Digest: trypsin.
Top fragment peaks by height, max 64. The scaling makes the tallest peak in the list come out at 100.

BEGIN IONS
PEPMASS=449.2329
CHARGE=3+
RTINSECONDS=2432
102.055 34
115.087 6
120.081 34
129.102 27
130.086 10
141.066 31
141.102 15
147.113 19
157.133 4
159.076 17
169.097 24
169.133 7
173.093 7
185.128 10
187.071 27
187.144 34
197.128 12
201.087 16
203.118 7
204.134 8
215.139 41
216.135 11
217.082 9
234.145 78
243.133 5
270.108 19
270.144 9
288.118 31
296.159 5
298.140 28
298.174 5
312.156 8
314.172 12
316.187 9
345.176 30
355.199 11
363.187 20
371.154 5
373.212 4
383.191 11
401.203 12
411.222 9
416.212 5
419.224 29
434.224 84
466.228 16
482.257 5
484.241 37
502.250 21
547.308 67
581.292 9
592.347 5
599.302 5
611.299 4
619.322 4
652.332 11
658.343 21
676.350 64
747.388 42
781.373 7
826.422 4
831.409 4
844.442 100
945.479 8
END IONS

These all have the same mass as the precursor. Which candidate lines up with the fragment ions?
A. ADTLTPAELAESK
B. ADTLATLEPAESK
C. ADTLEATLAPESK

A

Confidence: 99%
Fragment assignments: 102.055 = imm. E; 129.102 = y1-H2O+; 130.086 = y1-NH3+; 141.102 = PA-CO internal; 147.113 = y1+; 157.133 = LA-CO internal; 159.076 = a2+; 169.097 = PA internal; 173.093 = y3-H2O++; 185.128 = LA internal; 187.071 = b2+; 187.144 = TL-CO internal; 197.128 = TL-H2O internal; 201.087 = AE internal; 215.139 = TL internal; 216.135 = y2-H2O+; 217.082 = DT internal; 234.145 = y2+; 243.133 = EL internal; 270.108 = b3-H2O+; 270.144 = TPA internal; 288.118 = b3+; 296.159 = AEL-H2O internal; 298.140 = PAE internal; 298.174 = TLT-H2O internal; 314.172 = AEL internal; 316.187 = TLT internal; 345.176 = y3-H2O+; 363.187 = y3+; 383.191 = b4-H2O+; 401.203 = b4+; 411.222 = PAEL internal; 416.212 = y4-H2O+; 434.224 = y4+; 482.257 = PAELA internal; 484.241 = b5-H2O+; 502.250 = b5+; 547.308 = y5+; 581.292 = b6-H2O+; 599.302 = b6+; 611.299 = PAELAE internal; 652.332 = b7-H2O+; 658.343 = y6-H2O+; 676.350 = y6+; 747.388 = y7+; 781.373 = b8-H2O+; 826.422 = y8-H2O+; 844.442 = y8+; 945.479 = y9+